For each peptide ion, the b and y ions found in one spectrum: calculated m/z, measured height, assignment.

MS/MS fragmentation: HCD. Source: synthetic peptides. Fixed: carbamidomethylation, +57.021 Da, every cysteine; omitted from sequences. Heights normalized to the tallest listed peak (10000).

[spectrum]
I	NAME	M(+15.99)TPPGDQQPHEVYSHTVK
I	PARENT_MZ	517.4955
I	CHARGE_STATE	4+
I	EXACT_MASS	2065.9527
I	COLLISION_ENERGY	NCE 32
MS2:
[147.113, 2084] y1
[242.648, 427] y4²⁺
[246.181, 1539] y2
[249.090, 5283] b2
[347.229, 1078] y3
[399.540, 908] y10³⁺
[417.229, 2291] y7²⁺
[484.288, 723] y4
[550.280, 1399] y9²⁺
[571.320, 1503] y5
[574.613, 10000] y15³⁺
[598.807, 3665] y10²⁺
[606.964, 7954] y16³⁺
[726.865, 655] y12²⁺
[784.379, 768] y13²⁺
[812.889, 2294] y14²⁺
[833.452, 2078] y7
[861.416, 5210] y15²⁺
[962.494, 1790] y8
[1099.553, 464] y9
[1196.606, 1691] y10

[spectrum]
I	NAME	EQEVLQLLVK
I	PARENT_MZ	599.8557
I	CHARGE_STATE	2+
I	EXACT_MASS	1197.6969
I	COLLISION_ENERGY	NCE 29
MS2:
[147.113, 1788] y1
[246.181, 1635] y2
[258.108, 1642] b2
[357.250, 260] y6²⁺
[359.265, 1335] y3
[387.151, 819] b3
[406.784, 56] y7²⁺
[472.349, 1921] y4
[486.219, 183] b4
[535.334, 102] y9²⁺
[599.304, 99] b5
[600.408, 4214] y5
[713.492, 10000] y6
[727.362, 95] b6
[812.560, 3906] y7
[840.446, 93] b7
[941.603, 5825] y8
[953.530, 118] b8

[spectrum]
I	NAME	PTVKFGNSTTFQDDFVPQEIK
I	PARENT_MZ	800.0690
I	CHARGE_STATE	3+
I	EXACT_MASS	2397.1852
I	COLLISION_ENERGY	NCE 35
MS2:
[147.113, 727] y1
[199.108, 1147] b2
[260.197, 646] y2
[298.176, 485] b3
[307.679, 314] y5²⁺
[389.239, 809] y3
[416.222, 65] b8²⁺
[426.271, 412] b4
[466.745, 136] b9²⁺
[517.298, 415] y4
[573.340, 316] b5
[614.351, 10000] y5
[630.361, 196] b6
[712.346, 119] b13²⁺
[713.419, 984] y6
[744.404, 381] b7
[769.860, 293] b14²⁺
[831.436, 237] b8
[860.488, 613] y7
[932.484, 335] b9
[975.515, 574] y8
[1033.531, 489] b10
[1090.542, 1039] y9
[1180.600, 185] b11
[1218.600, 394] y10
[1365.668, 152] y11
[1538.712, 91] b14

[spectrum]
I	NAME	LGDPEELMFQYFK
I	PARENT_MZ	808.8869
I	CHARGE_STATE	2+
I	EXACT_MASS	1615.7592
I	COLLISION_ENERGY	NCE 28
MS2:
[147.113, 540] y1
[171.113, 488] b2
[286.140, 1716] b3
[294.181, 908] y2
[383.193, 102] b4
[457.245, 1160] y3
[512.235, 411] b5
[585.303, 700] y4
[641.278, 1030] b6
[666.321, 10000] y10²⁺
[723.834, 651] y11²⁺
[732.372, 1897] y5
[752.345, 61] y12²⁺
[754.362, 752] b7
[863.412, 2869] y6
[885.402, 371] b8
[976.496, 2279] y7
[1032.471, 280] b9
[1105.539, 2450] y8
[1160.529, 236] b10
[1234.581, 1271] y9
[1323.593, 226] b11
[1331.634, 2150] y10
[1446.661, 259] y11
[1503.682, 616] y12

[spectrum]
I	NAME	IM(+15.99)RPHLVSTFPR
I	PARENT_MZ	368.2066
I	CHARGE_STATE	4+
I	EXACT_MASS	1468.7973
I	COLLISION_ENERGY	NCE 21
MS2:
[136.589, 529] y2²⁺
[175.119, 1595] y1
[210.124, 114] y3²⁺
[272.172, 10000] y2
[326.173, 497] b5²⁺
[382.715, 1763] b6²⁺
[419.240, 812] y3
[432.250, 3252] b7²⁺
[475.766, 1671] b8²⁺
[520.288, 110] y4
[526.289, 1903] b9²⁺
[527.296, 685] y9²⁺
[651.340, 714] b5
[764.424, 141] b6

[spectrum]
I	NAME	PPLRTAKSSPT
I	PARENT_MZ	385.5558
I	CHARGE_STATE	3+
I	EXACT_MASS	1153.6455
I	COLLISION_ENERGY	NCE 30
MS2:
[120.066, 545] y1
[195.113, 93] b2
[217.118, 8843] y2
[304.150, 500] y3
[308.197, 142] b3
[382.742, 2324] b7²⁺
[426.259, 1024] b8²⁺
[469.775, 3711] b9²⁺
[480.777, 521] y9²⁺
[519.277, 207] y5
[529.304, 10000] y10²⁺
[636.383, 208] b6
[764.478, 334] b7

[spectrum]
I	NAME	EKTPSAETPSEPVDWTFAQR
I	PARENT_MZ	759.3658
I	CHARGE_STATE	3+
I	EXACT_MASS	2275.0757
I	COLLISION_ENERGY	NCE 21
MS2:
[175.119, 850] y1
[258.145, 677] b2
[303.178, 481] y2
[359.193, 588] b3
[374.215, 1093] y3
[521.283, 2412] y4
[560.283, 10000] y9²⁺
[579.270, 2394] b11²⁺
[614.314, 351] b6
[622.331, 3005] y5
[627.796, 1024] b12²⁺
[668.320, 1080] y11²⁺
[677.330, 1497] b13²⁺
[716.846, 4934] y12²⁺
[734.844, 1548] b14²⁺
[743.357, 858] b7
[767.370, 1697] y13²⁺
[808.410, 2646] y6
[827.883, 1229] b15²⁺
[844.405, 1625] b8
[867.410, 389] y15²⁺
[878.407, 836] b16²⁺
[923.437, 4319] y7
[959.453, 855] y17²⁺
[1009.976, 331] y18²⁺
[1022.505, 937] y8
[1119.558, 3931] y9
[1157.532, 2754] b11

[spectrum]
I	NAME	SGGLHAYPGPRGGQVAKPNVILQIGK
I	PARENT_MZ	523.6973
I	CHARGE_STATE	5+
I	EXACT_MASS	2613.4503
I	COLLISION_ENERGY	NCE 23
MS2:
[145.061, 1548] b2
[147.113, 305] y1
[159.113, 85] y3²⁺
[202.082, 88] b3
[204.134, 671] y2
[223.142, 74] y4²⁺
[226.616, 402] b5²⁺
[262.135, 453] b6²⁺
[279.684, 490] y5²⁺
[317.218, 850] y3
[336.226, 331] y6²⁺
[343.666, 1652] b7²⁺
[365.189, 103] b11³⁺
[392.193, 201] b8²⁺
[420.704, 338] b9²⁺
[427.275, 274] y12³⁺
[445.277, 1088] y4
[445.890, 144] b14³⁺
[452.225, 397] b5
[491.308, 785] y9²⁺
[523.262, 917] b6
[547.281, 116] b11²⁺
[555.356, 160] y10²⁺
[558.361, 4734] y5
[590.874, 561] y11²⁺
[592.360, 1615] y17³⁺
[611.367, 1602] y18³⁺
[615.655, 1619] b19³⁺
[640.408, 192] y12²⁺
[643.718, 10000] y19³⁺
[648.678, 5913] b20³⁺
[668.331, 782] b14²⁺
[671.445, 502] y6
[698.072, 429] y20³⁺
[717.865, 369] b15²⁺
[721.751, 533] y21³⁺
[724.068, 140] b22³⁺
[753.384, 590] b16²⁺
[766.754, 151] b23³⁺
[767.438, 145] y22³⁺
[981.609, 278] y9

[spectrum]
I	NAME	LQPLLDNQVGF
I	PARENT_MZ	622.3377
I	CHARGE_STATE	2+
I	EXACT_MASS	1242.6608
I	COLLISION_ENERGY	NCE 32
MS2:
[166.086, 10000] y1
[223.108, 9854] y2
[242.150, 5718] b2
[322.176, 673] y3
[339.203, 416] b3
[452.287, 1179] b4
[565.371, 1439] b5
[680.398, 566] b6
[792.389, 420] y7
[794.441, 801] b7
[905.473, 659] y8
[922.499, 1810] b8
[1002.525, 375] y9